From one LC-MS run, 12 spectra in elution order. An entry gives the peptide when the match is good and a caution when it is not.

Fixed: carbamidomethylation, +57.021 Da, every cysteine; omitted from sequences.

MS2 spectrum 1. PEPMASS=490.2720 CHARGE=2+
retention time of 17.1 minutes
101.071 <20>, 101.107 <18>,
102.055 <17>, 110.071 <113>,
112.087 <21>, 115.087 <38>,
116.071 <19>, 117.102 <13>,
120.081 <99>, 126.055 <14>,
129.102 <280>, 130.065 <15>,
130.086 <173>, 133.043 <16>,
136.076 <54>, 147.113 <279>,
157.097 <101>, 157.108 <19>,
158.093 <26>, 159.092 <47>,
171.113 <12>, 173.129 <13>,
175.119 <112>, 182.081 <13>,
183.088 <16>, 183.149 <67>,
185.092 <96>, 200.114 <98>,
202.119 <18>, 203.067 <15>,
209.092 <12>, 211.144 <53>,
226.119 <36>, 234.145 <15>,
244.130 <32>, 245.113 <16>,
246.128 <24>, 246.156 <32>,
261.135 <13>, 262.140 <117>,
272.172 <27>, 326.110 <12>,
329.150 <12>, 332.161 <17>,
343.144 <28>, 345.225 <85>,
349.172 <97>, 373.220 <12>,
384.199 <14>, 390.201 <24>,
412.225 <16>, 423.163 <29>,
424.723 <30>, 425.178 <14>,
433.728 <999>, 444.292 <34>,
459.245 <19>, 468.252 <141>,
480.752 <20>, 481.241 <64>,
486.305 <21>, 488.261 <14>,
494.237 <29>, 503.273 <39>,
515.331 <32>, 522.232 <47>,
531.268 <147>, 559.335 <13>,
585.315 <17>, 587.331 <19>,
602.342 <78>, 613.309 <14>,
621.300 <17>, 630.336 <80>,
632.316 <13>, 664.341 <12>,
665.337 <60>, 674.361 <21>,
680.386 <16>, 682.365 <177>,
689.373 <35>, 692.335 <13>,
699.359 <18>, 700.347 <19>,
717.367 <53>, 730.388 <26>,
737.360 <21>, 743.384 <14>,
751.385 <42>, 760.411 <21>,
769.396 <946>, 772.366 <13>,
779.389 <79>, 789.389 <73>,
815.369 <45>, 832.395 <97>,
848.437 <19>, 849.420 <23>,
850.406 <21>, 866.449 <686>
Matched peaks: none made
Proposed peptides: no confident match

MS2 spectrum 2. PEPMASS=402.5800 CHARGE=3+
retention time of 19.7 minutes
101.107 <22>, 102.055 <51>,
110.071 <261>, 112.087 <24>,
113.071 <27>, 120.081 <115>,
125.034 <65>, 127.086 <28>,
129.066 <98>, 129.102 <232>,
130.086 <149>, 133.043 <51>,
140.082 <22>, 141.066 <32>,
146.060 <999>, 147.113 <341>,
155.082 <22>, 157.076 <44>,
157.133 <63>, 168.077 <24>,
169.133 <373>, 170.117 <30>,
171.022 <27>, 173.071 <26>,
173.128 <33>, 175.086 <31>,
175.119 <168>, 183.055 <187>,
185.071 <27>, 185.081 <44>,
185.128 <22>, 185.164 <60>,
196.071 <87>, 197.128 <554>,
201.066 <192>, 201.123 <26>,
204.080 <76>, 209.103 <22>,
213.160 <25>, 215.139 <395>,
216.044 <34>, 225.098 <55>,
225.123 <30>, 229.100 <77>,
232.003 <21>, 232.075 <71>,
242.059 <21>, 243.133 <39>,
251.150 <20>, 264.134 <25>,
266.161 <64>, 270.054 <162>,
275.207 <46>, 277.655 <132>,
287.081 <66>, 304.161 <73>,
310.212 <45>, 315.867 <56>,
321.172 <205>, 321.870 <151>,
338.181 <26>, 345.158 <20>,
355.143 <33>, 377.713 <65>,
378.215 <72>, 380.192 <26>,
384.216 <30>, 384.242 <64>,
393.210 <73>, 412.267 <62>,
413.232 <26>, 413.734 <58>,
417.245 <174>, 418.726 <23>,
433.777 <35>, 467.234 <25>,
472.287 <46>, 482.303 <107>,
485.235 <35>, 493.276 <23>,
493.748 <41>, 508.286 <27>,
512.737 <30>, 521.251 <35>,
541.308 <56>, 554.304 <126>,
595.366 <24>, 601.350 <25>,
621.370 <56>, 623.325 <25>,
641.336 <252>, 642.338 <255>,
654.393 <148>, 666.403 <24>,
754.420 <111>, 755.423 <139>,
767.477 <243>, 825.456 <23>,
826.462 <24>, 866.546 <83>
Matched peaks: 101.107 Imm-K | 102.055 a1 | 110.071 Imm-H | 129.102 y1-H2O | 130.086 y1-NH3 | 147.113 y1 | 215.139 a2 | 225.123 b2-H2O | 243.133 b2 | 275.207 y2 | 310.212 int(IPV) | 321.870 y8 3+ | 380.192 int(LEH) | 384.242 y6 2+ | 412.267 y3 | 433.777 y7 2+ | 482.303 y8 2+ | 493.276 int(ILEH) | 508.286 int(LEHK) | 541.308 y4 | 654.393 y5 | 767.477 y6 | 866.546 y7
Proposed peptides:
1. EIPVILEHKK (confidence 99%)
Order not fixed by the main ion series: E1-I2

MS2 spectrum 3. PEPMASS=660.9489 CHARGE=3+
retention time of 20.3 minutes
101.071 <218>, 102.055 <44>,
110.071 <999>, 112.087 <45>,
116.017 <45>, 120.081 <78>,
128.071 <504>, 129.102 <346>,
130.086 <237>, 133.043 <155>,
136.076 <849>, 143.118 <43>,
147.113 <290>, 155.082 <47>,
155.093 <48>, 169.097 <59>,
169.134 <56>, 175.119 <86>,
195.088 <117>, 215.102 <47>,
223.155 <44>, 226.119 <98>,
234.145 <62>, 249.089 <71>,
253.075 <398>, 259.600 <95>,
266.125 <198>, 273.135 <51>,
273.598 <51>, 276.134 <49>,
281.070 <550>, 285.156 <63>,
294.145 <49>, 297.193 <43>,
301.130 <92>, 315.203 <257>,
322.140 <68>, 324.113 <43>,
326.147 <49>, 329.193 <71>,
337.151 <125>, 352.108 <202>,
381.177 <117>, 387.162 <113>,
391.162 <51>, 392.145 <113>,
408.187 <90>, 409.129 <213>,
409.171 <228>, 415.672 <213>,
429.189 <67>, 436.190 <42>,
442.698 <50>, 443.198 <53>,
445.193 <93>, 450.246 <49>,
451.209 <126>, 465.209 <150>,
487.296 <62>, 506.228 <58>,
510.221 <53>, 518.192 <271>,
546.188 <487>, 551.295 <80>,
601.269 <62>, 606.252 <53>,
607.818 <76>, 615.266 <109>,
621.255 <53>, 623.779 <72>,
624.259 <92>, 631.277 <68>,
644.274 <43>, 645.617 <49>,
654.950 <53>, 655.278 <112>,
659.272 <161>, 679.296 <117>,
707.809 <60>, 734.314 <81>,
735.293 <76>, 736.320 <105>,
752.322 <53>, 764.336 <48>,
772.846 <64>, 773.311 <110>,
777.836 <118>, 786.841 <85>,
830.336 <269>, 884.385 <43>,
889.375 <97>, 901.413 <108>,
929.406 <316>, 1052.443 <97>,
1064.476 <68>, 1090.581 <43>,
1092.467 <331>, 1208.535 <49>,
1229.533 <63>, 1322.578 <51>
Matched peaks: none made
Proposed peptides: no peptide assigned

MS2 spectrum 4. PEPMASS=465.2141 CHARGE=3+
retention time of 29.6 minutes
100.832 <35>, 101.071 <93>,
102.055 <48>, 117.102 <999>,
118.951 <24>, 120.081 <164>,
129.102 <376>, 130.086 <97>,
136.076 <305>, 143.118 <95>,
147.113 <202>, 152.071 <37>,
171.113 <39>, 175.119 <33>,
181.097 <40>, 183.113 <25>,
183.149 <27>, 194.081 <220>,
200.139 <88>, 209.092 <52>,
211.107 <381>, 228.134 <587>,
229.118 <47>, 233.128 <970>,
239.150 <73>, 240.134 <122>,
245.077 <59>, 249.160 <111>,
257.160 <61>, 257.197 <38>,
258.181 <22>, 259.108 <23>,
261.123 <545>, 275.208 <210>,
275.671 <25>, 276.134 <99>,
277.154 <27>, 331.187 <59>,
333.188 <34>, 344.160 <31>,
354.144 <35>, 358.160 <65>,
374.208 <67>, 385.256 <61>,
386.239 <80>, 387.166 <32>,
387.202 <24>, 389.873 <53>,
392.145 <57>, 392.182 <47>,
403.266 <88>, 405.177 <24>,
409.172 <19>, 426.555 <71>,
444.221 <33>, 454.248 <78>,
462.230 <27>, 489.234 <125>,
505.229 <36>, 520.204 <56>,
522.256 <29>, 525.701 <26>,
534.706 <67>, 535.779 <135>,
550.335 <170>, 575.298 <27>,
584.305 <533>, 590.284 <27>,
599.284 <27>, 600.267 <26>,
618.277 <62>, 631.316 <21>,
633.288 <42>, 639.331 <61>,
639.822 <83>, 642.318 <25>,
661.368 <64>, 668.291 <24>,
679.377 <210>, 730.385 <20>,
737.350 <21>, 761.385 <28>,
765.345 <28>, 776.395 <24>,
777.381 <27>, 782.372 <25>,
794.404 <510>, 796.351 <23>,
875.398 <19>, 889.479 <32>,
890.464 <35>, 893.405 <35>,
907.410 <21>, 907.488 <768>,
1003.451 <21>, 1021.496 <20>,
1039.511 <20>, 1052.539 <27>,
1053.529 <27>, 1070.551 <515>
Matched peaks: none made
Proposed peptides: none found
Some peaks fit a peptide that may have been co-isolated: VQPYLDEFQKK (3+), giving 147.113 y1 | 228.134 b2 | 275.208 y2 | 403.266 y3 | 550.335 y4 | 679.377 y5 | 794.404 y6 | 907.488 y7 | 1070.551 y8

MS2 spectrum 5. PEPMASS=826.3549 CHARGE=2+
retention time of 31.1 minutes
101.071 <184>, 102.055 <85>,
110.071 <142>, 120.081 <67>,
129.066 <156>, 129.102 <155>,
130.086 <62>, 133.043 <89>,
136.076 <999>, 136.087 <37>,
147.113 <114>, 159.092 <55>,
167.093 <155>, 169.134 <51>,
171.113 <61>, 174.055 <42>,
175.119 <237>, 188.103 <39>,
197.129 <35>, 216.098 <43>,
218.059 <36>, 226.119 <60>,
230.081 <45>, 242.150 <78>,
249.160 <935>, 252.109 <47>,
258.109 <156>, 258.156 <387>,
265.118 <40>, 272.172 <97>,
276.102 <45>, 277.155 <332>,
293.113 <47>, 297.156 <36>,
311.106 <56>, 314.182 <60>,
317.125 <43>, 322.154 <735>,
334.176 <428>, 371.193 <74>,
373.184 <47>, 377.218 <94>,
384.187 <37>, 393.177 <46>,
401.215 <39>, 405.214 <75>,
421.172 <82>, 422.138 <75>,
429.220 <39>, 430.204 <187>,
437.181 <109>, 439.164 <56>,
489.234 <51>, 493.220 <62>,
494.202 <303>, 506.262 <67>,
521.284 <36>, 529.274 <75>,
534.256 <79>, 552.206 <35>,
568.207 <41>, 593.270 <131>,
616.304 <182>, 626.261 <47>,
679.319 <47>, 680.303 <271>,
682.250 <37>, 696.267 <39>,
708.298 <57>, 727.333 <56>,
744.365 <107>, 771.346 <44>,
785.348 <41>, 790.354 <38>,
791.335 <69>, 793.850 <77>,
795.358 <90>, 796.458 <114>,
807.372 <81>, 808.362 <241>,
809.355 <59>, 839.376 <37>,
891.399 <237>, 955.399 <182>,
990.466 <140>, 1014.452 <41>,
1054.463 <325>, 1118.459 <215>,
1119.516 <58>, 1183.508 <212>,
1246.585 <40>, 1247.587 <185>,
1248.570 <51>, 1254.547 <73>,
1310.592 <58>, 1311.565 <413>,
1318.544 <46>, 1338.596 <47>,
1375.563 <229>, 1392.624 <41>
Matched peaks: none made
Proposed peptides: not identified

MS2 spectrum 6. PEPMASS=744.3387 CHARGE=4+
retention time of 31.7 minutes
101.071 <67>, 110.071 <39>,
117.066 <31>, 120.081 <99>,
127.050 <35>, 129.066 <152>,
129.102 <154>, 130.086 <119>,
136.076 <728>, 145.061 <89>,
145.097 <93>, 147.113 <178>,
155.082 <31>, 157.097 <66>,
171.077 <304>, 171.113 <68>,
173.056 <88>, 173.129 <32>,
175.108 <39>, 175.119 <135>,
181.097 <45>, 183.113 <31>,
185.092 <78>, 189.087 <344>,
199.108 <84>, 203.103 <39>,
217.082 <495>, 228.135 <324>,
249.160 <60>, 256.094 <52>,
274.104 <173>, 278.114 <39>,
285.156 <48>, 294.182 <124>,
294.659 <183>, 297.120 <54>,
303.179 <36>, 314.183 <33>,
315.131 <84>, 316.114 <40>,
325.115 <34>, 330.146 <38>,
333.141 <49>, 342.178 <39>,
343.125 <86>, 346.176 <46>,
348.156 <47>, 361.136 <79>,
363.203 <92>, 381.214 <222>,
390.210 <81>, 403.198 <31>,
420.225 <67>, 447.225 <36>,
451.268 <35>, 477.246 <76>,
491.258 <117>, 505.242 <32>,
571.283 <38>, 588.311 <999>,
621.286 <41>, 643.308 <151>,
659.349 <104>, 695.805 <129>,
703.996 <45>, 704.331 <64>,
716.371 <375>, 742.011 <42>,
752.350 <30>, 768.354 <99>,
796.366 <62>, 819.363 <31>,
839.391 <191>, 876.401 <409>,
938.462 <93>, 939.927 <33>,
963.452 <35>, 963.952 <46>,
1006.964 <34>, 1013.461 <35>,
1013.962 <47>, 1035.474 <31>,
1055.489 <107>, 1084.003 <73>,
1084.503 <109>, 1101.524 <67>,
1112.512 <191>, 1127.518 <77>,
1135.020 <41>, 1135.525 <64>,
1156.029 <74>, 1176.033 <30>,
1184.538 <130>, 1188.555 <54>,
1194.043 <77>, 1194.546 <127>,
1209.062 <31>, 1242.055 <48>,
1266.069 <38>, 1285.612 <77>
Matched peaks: none made
Proposed peptides: unidentified

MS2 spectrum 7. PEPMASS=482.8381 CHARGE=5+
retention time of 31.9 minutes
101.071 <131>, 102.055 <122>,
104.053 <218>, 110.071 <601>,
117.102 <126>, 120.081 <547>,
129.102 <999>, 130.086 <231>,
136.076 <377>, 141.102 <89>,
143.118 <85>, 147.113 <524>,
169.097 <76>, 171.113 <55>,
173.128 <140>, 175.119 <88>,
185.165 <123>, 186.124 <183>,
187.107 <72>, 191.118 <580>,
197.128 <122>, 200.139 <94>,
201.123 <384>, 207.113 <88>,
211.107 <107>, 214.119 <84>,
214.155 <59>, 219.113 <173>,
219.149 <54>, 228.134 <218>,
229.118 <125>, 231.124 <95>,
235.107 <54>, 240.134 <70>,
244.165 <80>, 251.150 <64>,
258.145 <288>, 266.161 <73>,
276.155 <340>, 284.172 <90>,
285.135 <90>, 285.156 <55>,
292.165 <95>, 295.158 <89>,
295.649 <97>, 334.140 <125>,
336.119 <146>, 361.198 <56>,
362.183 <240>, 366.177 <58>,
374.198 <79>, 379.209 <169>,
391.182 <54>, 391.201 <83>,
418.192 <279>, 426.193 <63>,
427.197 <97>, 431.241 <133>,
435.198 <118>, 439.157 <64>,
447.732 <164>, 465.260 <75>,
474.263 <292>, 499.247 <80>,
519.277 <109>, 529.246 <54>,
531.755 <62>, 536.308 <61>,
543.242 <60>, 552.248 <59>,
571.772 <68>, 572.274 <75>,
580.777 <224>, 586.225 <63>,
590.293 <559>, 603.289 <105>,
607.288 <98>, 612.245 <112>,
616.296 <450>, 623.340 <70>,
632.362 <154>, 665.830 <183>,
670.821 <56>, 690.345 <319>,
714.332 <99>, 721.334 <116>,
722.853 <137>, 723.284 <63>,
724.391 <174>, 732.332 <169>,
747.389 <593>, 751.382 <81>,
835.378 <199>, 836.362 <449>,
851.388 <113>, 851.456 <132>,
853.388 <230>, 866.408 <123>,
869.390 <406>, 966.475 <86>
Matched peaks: 101.071 a1 | 102.055 Imm-E | 104.053 Imm-M | 110.071 Imm-H | 120.081 Imm-F | 129.102 y1-H2O | 130.086 y1-NH3 | 136.076 Imm-Y | 143.118 int(VA-CO) | 147.113 y1 | 171.113 int(VA) | 186.124 int(NV-CO) | 200.139 int(IN-CO) | 201.123 int(LD-CO) | 207.113 int(AY-CO) | 214.119 int(NV) | 214.155 a2 | 228.134 int(IN) | 229.118 int(LD) | 235.107 int(AY) | 251.150 int(IH) | 266.161 y2-H2O | 284.172 y2 | 285.135 int(FH) | 285.156 int(NVA) | 292.165 int(YK) | 295.158 b5-H2O 2+ | 295.649 b5-NH3 2+ | 361.198 b3-H2O | 362.183 b3-NH3 | 366.177 int(HLD) | 379.209 b3 | 418.192 b7-H2O 2+ | 426.193 y7-H2O 2+ | 427.197 b7 2+ | 431.241 y3 | 435.198 y7 2+ | 439.157 int(HEGD) | 499.247 y8 2+ | 529.246 y4-NH3 | 531.755 b9-H2O 2+ | 571.772 y9-H2O 2+ | 572.274 y9-H2O 2+ 13C | 580.777 y9 2+ | 590.293 b10 2+ | 603.289 y5 | 607.288 y10-H2O 2+ | 616.296 y10 2+ | 665.830 y11 2+ | 721.334 b6-NH3 | 722.853 y12 2+ | 732.332 y6 | 835.378 b7-H2O | 836.362 b7-NH3 | 851.388 y7-H2O | 853.388 b7 | 869.390 y7 | 966.475 b8
Proposed peptides:
1. QIHLDMDINVAYKHEGDFHK (confidence 99%)
Order not fixed by the main ion series: Q1-H3, L4-D7, G16-D17

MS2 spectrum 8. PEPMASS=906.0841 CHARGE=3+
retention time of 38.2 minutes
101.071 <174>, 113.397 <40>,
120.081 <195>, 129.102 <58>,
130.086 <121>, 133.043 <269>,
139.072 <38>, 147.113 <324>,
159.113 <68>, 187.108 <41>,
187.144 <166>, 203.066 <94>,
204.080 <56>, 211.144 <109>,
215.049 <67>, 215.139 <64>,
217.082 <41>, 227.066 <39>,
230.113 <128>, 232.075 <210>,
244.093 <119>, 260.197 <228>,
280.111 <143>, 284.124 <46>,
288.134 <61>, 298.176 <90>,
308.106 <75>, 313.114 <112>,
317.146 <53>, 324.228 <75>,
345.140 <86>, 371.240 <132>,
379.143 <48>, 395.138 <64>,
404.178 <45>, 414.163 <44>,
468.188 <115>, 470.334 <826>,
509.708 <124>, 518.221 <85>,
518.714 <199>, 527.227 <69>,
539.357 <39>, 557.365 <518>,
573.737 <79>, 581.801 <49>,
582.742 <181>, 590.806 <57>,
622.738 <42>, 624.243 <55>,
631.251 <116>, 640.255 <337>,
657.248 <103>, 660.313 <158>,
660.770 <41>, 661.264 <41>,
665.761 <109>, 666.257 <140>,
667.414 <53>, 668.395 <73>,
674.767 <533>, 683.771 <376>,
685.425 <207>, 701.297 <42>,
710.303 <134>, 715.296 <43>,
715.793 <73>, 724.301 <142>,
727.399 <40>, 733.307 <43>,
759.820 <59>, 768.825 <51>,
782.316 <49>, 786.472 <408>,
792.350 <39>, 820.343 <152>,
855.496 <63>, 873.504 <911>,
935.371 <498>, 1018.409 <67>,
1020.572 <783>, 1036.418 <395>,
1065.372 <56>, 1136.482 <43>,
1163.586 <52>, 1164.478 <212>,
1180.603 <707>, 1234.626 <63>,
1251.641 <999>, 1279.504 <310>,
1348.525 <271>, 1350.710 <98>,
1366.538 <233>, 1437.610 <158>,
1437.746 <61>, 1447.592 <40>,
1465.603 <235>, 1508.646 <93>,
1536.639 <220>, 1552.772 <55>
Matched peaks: 101.071 Imm-Q | 120.081 Imm-F | 129.102 y1-H2O | 130.086 y1-NH3 | 133.043 Imm-C(cam) | 147.113 y1 | 159.113 int(SV-CO) | 187.108 int(SV) | 187.144 y3 2+ | 203.066 int(DS) | 204.080 int(AC-CO) | 211.144 int(PL) | 215.139 b2 | 217.082 int(DT) | 230.113 int(TQ) | 232.075 int(AC) | 244.093 int(QD) | 260.197 y2 | 280.111 int(CF-CO) | 298.176 int(SPL) | 308.106 int(CF) | 317.146 int(STQ) | 324.228 int(PLL) | 345.140 int(DTQ) | 371.240 b3 | 379.143 int(ACF) | 395.138 int(CFS) | 404.178 int(STQS) | 468.188 b7 2+ | 470.334 y4 | 509.708 b8-H2O 2+ | 518.714 b8 2+ | 539.357 y5-H2O | 557.365 y5 | 573.737 b9-H2O 2+ | 581.801 y10-H2O 2+ | 582.742 b9 2+ | 590.806 y10 2+ | 631.251 b10-H2O 2+ | 640.255 b10 2+ | 660.313 b5 | 667.414 y6-H2O | 668.395 y6-NH3 | 674.767 b11-H2O 2+ | 683.771 b11 2+ | 685.425 y6 | 724.301 b12-H2O 2+ | 733.307 b12 2+ | 759.820 b13-H2O 2+ | 768.825 b13 2+ | 786.472 y7 | 792.350 a6 | 820.343 b6 | 855.496 y8-H2O | 873.504 y8 | 935.371 b7 | 1018.409 b8-H2O | 1020.572 y9 | 1036.418 b8 | 1136.482 a9 | 1163.586 y10-NH3 | 1164.478 b9 | 1180.603 y10 | 1251.641 y11 | 1279.504 b10 | 1348.525 b11-H2O | 1350.710 y12 | 1366.538 b11 | 1437.610 a12 | 1437.746 y13 | 1447.592 b12-H2O | 1465.603 b12 | 1508.646 a13 | 1536.639 b13 | 1552.772 y14
Proposed peptides:
1. TLRECCDTQDSVACFSTQSPLLK (confidence 99%)
Order not fixed by the main ion series: T1-L2, E4-C5

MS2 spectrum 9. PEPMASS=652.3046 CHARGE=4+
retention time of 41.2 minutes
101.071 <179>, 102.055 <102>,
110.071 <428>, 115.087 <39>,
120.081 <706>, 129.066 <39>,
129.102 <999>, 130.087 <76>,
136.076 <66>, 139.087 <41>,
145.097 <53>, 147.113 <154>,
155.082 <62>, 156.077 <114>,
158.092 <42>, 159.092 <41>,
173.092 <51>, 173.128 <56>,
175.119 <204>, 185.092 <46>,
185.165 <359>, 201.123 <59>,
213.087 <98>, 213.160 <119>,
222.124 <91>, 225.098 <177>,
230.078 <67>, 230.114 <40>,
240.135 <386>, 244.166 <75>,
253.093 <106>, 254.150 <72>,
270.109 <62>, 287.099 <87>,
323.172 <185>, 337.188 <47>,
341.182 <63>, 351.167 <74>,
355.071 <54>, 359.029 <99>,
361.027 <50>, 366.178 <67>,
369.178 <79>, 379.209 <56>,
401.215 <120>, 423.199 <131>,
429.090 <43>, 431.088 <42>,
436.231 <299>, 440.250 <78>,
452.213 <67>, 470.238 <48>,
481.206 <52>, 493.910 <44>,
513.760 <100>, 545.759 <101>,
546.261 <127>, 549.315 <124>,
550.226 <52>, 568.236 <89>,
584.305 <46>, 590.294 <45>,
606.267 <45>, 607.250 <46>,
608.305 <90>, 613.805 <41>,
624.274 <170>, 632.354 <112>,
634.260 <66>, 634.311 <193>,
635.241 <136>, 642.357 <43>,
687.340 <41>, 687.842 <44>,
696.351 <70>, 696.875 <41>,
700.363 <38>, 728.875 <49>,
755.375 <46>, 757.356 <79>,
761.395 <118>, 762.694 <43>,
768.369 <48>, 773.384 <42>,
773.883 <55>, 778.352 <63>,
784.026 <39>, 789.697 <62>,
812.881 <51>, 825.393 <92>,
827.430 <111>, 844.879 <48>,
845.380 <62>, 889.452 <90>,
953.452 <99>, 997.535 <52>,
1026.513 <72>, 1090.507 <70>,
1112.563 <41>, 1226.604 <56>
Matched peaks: none made
Proposed peptides: unidentified

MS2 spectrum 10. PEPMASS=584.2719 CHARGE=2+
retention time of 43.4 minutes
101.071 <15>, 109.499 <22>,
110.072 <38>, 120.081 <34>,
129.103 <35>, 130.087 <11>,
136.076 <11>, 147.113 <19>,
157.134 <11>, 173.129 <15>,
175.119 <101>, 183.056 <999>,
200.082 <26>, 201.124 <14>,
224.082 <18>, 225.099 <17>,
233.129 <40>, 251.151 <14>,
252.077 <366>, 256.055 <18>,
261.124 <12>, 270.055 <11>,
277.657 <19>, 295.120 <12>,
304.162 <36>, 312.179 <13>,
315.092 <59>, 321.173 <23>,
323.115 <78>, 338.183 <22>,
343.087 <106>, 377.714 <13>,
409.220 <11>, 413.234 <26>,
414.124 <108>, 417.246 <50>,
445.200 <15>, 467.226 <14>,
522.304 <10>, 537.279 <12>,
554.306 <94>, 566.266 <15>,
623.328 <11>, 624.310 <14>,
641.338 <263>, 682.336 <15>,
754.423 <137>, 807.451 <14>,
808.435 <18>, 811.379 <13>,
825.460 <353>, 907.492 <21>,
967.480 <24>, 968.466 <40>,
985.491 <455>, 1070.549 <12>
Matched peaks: none made
Proposed peptides: unknown

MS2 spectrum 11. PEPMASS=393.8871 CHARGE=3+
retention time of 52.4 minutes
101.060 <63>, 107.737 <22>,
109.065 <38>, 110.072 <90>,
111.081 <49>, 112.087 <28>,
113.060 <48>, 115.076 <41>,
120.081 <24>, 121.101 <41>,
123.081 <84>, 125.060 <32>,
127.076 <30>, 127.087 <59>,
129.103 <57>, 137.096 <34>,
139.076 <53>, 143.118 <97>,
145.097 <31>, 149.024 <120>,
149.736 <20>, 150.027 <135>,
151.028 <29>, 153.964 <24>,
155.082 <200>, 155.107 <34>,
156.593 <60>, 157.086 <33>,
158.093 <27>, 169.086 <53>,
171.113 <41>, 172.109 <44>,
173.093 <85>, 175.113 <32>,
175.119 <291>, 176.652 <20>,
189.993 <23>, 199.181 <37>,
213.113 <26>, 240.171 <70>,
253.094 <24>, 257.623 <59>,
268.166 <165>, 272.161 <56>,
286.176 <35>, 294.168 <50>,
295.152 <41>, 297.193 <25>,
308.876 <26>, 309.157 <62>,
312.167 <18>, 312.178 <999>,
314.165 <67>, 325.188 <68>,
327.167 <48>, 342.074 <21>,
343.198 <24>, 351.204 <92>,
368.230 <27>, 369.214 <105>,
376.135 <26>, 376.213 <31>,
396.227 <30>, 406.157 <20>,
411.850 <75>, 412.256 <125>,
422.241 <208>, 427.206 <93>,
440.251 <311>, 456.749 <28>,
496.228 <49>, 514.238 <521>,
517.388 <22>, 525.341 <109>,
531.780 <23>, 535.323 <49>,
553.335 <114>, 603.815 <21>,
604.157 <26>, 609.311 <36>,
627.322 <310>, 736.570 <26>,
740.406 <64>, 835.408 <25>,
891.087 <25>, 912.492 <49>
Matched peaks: none made
Proposed peptides: no reliable match

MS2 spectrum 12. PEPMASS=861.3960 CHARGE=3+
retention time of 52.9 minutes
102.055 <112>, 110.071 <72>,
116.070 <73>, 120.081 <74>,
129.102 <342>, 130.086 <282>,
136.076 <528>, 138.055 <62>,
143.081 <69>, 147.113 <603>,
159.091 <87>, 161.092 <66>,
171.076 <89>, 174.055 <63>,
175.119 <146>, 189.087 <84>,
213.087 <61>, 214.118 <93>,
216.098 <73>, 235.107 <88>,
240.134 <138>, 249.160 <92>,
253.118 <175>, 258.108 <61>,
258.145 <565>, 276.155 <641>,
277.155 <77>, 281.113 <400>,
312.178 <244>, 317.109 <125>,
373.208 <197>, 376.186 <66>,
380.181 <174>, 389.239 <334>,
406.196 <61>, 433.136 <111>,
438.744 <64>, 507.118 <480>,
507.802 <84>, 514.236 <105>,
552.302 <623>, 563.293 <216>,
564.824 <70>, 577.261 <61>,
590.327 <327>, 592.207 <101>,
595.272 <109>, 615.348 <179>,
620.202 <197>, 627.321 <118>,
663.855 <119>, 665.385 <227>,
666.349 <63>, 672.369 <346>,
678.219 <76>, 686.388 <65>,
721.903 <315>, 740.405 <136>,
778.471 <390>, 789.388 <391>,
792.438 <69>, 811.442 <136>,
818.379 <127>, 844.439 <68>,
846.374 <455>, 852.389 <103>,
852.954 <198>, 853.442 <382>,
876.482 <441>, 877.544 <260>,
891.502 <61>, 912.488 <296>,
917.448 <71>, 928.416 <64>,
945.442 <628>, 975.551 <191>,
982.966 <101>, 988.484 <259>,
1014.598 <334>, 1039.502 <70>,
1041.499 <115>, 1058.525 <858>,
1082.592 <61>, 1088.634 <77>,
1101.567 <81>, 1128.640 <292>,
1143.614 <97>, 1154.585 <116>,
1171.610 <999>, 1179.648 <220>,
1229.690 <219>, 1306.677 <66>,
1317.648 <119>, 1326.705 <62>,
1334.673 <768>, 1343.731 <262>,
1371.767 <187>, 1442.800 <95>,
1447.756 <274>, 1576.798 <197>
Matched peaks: 102.055 Imm-E | 120.081 Imm-F | 129.102 y1-H2O | 130.086 y1-NH3 | 147.113 y1 | 159.091 Imm-W | 161.092 a2 | 171.076 b2-H2O | 189.087 b2 | 258.108 b3-H2O | 258.145 y2-H2O | 276.155 y2 | 317.109 int(SND) | 406.196 y3-NH3 | 438.744 y7 2+ | 666.349 y5 | 686.388 y11 2+ | 876.482 y7 | 945.442 y15-H2O 2+ | 975.551 y8 | 982.966 y16 2+ | 1039.502 y17 2+ | 1088.634 y9 | 1371.767 y11
Proposed peptides:
1. STSNDLGCTCDPWIVPIKDFEK (confidence 90%)
Order not fixed by the main ion series: S1-T2, S3-D5, G7-D11, P12-W13, P16-I17, K18-F20

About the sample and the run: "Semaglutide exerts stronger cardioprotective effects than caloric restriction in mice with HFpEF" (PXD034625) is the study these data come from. Sample origin: Mus musculus. Conditions of this sample: material: blood plasma. Digestion enzyme: trypsin. Ion dissociation was performed by HCD.